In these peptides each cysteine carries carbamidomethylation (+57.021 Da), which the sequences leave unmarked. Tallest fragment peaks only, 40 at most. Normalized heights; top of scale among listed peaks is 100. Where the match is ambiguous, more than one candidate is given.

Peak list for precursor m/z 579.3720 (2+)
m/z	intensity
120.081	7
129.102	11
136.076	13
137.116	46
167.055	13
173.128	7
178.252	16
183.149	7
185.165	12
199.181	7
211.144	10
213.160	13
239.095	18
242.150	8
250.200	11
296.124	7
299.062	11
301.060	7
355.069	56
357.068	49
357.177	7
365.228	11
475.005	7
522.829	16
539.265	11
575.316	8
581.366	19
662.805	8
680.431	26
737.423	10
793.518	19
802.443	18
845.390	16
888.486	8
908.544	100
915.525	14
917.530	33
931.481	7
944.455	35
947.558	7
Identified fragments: y5 = 581.366; y6 +V = 680.431; y7 +I = 793.518; y8 +D = 908.544; y9²⁺ +K[+8.0142] = 522.829; b2 +LK[+8.0142] = 250.200; b3 +D = 365.228
Best candidate: LK[+8.0142]DIVSLVPR[+10.0083]
ID confidence: high
Modifications: a heavy SILAC label on K2 and a heavy SILAC label on R10 | Calculated mass: 1156.7299 Da | Precursor mass error: -0.4 ppm | Protein match: Fatty acid CoA ligase Acsl3 (ACSL3, O95573) | Species: Homo sapiens | Measured neutral mass: 1156.729 Da

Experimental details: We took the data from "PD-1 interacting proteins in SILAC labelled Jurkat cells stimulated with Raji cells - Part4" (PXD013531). The sample was prepared from Homo sapiens. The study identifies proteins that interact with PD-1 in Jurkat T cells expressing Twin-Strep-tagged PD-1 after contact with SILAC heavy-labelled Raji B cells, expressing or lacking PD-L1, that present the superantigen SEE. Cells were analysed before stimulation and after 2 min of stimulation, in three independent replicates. Conditions of this sample: strain: Jurkat T cells with heavy-labelled Raji B cells; material: PD-1-OST affinity-purified complexes from cell lysate; extract: Strep-Tactin affinity purification. Enzyme: trypsin. Mass spectrometer used: Orbitrap Fusion Lumos. The software merged each recognised isotope cluster into one peak at charge 1.